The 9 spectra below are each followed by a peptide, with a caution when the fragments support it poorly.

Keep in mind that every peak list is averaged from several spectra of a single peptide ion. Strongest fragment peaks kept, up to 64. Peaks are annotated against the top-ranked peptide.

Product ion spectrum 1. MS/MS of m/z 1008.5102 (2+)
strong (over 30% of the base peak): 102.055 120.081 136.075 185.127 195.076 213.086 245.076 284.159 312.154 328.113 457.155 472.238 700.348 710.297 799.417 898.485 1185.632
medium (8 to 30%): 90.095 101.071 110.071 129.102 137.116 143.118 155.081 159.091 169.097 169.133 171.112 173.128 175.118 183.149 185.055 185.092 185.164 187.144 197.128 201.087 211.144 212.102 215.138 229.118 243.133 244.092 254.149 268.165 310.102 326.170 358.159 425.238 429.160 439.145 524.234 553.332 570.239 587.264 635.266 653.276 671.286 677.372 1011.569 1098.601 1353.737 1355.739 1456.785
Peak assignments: a1 = 101.071; imm(E) = 102.055; b2-H2O = 212.102; b2-NH3 = 213.086; b3-NH3 = 328.113; y3 = 358.159; b4-NH3 = 457.155; b5-NH3 = 570.239; b5 = 587.264; b6-NH3 = 671.286; b14 = 1456.785
Best match: QTDELTGLSSLVVLDSAER[Ammonia-loss] (tentative, 60%)

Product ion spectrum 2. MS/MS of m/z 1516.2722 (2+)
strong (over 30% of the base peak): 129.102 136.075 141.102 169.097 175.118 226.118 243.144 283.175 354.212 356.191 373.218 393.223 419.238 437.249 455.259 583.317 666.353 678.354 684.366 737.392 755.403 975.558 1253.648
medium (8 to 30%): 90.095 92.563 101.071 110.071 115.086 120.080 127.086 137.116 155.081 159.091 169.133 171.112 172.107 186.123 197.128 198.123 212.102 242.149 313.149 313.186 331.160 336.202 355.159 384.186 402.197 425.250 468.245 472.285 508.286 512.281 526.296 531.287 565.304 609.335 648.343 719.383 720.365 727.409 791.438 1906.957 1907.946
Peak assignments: a2 = 101.071; imm(F) = 120.080; imm(Y) = 136.075; y1 = 175.118; internal-TQT-H2O = 313.149; internal-TQT = 331.160; internal-PQE = 355.159; b4 = 356.191; y3 = 373.218; internal-TQTA = 402.197; internal-PQEL = 468.245; y5 = 531.287; y6 = 678.354; y7 = 791.438; y9 = 975.558; y11 = 1253.648; y17 = 1906.957; y17 13C = 1907.946
Best match: AGGK[Acetyl]TQTAPVATPQELADYDAIIFGTPTR (good, 90%)
Species: Escherichia coli

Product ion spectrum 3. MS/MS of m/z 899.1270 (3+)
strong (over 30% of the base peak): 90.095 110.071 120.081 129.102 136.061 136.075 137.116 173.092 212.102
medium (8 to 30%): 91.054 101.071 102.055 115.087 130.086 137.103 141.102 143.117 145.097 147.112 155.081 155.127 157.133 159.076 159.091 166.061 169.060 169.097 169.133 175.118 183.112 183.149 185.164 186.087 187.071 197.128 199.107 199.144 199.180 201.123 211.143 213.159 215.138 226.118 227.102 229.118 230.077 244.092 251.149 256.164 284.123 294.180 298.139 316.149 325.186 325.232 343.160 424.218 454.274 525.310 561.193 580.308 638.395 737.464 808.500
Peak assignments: imm(E) = 102.055; imm(Y) = 136.075; y1-H2O = 137.116; a2 = 145.097; b2-H2O = 155.081; y1 = 155.127; b2 = 173.092; y3 = 325.232; y4 = 454.274; y5 = 525.310; y6 = 638.395; y7 = 737.464; y8 = 808.500
Best match: TAVGDEGGYAPNLGSNAEALAVIAEAVK[Label:13C(6)15N(2)] (good, 90%)
Species: Escherichia coli

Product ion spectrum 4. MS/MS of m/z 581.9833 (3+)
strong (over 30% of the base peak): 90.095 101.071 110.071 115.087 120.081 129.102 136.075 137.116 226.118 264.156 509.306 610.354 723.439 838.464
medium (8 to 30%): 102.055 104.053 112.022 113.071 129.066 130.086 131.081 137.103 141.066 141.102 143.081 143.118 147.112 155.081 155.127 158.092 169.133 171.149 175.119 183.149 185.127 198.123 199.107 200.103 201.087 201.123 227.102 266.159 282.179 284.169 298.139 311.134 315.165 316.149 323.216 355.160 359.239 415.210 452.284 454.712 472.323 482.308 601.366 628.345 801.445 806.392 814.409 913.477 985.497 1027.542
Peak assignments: imm(Q) = 101.071; imm(E) = 102.055; a2 = 183.149; y1 = 185.127; y2 = 282.179; y4 = 452.284; y5 = 509.306; y6 = 610.354; y7 = 723.439; y8 = 838.464
Best match: IPQESGGTK[Label:13C(6)15N(2)]DITGGLPR[Label:13C(6)15N(4)] (good, 90%)
Species: Escherichia coli

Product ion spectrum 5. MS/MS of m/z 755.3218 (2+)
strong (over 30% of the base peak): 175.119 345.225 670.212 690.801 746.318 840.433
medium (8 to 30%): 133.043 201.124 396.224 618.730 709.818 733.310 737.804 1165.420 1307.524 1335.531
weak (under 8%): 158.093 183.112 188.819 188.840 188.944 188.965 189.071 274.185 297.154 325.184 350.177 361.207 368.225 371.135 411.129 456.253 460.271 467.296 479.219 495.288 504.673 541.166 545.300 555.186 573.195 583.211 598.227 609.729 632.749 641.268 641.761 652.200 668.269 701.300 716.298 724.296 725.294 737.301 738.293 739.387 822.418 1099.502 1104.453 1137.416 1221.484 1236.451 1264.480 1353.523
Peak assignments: imm(C(cam)) = 133.043; y1-NH3 = 158.093; y1 = 175.119; y2 = 274.185; y3 = 345.225; b3 = 411.129; y4-H2O = 456.253; y5 = 545.300; b5 = 555.186; b11^2+ = 583.211; b12-H2O^2+ = 609.729; b12^2+ = 618.730; b6-H2O = 652.200; b13^2+ = 668.269; b6 = 670.212; y7 = 739.387; precursor-H2O^2+ = 746.318; y8-H2O = 822.418; y8 = 840.433; y11 = 1099.502; a11 = 1137.416; b11 = 1165.420; b12 = 1236.451; a13 = 1307.524; b13 = 1335.531
Best match: EVC[Carbamidomethyl]SGDTGHAEAVR and a sodium ion in place of a proton (+21.982 Da), position not fixed by the fragments (firm, 99%)
Species: Escherichia coli

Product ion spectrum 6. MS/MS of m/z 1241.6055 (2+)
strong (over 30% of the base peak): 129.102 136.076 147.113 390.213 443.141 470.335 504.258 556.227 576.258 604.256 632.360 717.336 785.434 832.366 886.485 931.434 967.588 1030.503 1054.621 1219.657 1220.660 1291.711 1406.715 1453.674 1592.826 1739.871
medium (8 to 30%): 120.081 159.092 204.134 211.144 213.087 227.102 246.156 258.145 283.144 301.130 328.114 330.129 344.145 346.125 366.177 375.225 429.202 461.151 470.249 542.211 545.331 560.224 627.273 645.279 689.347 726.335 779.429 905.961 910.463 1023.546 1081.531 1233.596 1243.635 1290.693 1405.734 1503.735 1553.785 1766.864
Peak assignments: imm(F) = 120.081; y1-H2O = 129.102; y1 = 147.113; imm(W) = 159.092; y2 = 204.134; internal-DET-H2O = 328.114; b3 = 330.129; internal-DET = 346.125; y3 = 390.213; internal-DDET = 461.151; y4 = 504.258; b5-H2O = 542.211; b5 = 560.224; b7-H2O = 726.335; y7 = 785.434; y8 = 886.485; y9 = 1023.546; y11 = 1219.657; y12 = 1290.693; y13 = 1405.734
Best match: VDDETLAFWDAPVHTPALNWGK (firm, 99%)

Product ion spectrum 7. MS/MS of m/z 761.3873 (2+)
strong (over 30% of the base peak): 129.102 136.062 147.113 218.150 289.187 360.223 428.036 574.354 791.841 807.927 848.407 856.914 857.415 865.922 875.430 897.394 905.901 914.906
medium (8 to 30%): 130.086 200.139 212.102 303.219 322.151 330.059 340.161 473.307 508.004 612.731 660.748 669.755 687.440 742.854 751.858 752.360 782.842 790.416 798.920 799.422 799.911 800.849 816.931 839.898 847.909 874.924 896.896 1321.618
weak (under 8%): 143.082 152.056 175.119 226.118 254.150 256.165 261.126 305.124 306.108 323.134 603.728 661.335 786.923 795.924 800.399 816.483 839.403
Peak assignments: y1-H2O = 129.102; y1-NH3 = 130.086; y1 = 147.113; y2-H2O = 200.139; b2 = 212.102; y2 = 218.150; internal-IAA = 256.165; y3 = 289.187; b3-H2O = 322.151; b3-NH3 = 323.134; b3 = 340.161; y4 = 360.223; y5 = 473.307; y6 = 574.354; y7 = 687.440; y8 = 816.483
Best match: NPQT[Phospho]GKEITIAAAK (firm, 99%)
Species: Escherichia coli

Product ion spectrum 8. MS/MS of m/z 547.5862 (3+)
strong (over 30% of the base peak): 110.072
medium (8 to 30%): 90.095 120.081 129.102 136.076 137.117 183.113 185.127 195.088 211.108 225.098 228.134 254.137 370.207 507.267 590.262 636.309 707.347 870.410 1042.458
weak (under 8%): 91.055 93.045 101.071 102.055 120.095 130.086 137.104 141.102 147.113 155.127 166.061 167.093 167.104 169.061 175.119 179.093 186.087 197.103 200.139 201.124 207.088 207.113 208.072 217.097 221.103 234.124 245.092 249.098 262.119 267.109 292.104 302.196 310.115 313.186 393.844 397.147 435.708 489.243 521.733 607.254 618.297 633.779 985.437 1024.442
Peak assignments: imm(Q) = 101.071; imm(E) = 102.055; imm(H) = 110.072; imm(F) = 120.081; imm(Y) = 136.076; internal-HG-CO = 167.093; y1 = 185.127; internal-GQ = 186.087; internal-HG = 195.088; internal-SH-CO = 197.103; a2 = 200.139; internal-SH-H2O = 207.088; b2-NH3 = 211.108; internal-SH = 225.098; b2 = 228.134; internal-NF-CO = 234.124; internal-EH-H2O = 249.098; y4^2+ = 254.137; internal-NF = 262.119; internal-EH = 267.109; internal-HGD = 310.115; y2 = 313.186; y3 = 370.207; internal-SHGD = 397.147; y7^2+ = 435.708; y4 = 507.267; y9^2+ = 521.733; y10^2+ = 590.262; y5-H2O = 618.297; y11^2+ = 633.779; y5 = 636.309; y6 = 707.347; y7 = 870.410; y8 = 985.437; y9-H2O = 1024.442; y9 = 1042.458
Best match: LNFSHGDYAEHGQR[Label:13C(6)15N(4)] (firm, 99%)
Species: Escherichia coli

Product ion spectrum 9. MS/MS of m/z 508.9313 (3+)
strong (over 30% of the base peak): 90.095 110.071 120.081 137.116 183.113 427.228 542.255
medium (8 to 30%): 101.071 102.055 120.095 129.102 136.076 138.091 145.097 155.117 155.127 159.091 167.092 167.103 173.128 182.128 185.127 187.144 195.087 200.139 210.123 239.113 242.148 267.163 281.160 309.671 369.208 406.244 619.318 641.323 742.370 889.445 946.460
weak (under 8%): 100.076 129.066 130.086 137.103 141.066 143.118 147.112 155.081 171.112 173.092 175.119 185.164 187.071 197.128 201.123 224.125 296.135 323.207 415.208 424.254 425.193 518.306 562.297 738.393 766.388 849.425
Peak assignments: a1 = 101.071; imm(H) = 110.071; imm(F) = 120.081; internal-HG-CO = 167.092; internal-TV-CO = 173.128; internal-TV-H2O = 183.113; y1 = 185.127; internal-HG = 195.087; a2 = 200.139; internal-TV = 201.123; b2-H2O = 210.123; internal-TH = 239.113; y2 = 242.148; b5-H2O^2+ = 281.160; internal-THG = 296.135; b6-H2O^2+ = 309.671; b3-H2O = 323.207; b4-H2O = 424.254; y4 = 427.228; y5 = 542.255; b5-NH3 = 562.297; b6-NH3 = 619.318; y6 = 641.323; y7 = 742.370; b7-NH3 = 766.388; y8 = 889.445; y9 = 946.460
Best match: QVLTHGFTVDGQGR[Label:13C(6)15N(4)] (firm, 99%)
Species: Escherichia coli

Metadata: Sample species: Escherichia coli. Method used for fragmentation: HCD.